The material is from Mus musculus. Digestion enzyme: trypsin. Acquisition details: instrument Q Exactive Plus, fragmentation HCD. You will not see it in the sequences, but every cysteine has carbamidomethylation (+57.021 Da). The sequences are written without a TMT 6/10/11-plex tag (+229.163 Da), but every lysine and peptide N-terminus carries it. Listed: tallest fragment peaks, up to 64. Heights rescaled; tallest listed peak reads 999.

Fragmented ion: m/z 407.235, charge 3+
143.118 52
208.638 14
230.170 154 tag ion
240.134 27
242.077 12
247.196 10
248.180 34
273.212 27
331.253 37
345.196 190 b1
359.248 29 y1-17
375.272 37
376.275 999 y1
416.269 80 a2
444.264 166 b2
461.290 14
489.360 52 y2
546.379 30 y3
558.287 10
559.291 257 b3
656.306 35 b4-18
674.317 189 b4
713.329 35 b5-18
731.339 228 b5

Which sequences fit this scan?
DVDDGLK
Confidence: 99%
Close rivals: none close

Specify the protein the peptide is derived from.
Acetyl-CoA carboxylase 1 (Acaca, Q5SWU9), residues 292 to 298.

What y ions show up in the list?
y1, y2 and y3.